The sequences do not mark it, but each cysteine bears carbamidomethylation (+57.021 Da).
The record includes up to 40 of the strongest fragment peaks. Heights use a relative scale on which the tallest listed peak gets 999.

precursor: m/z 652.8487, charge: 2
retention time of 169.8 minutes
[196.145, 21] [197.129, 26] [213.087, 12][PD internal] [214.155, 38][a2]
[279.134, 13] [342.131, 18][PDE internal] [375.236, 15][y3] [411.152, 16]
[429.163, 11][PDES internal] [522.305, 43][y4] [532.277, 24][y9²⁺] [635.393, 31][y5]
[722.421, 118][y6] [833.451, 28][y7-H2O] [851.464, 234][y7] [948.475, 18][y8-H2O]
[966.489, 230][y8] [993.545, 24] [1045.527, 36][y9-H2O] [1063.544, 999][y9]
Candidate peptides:
1. QLPDESIFSLR	very strong, 99%
Mods: none
Molecular formula: C58H93N15O19
Calculated monoisotopic mass: 1303.6772 Da
Mass error: +4.3 ppm
Intensity explained: 95%
Bond coverage: 7 of 10
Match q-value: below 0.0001
Protein match: protein-serine/threonine phosphatase (BN1205_023300, B9Q4R2)
Protein positions: 135-145
Taxon: Toxoplasma gondii
Order not shown by the fragments: Q1-L2, S9-R11

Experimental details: Species in the dataset: Homo sapiens and Toxoplasma gondii RH. Conditions of this sample: strain: RH AP2XII-1 mAID / AP2XI-2 mAID; material: infected human foreskin fibroblast cells; genotype: AP2XII-1 and AP2XI-2 conditional double knockdown (auxin-inducible degron); treatment: indole-3-acetic acid (AP2 depletion); time: 48 h; medium: DMEM with 10% fetal bovine serum. The sample was digested using trypsin. MS/MS acquired on Q Exactive HF.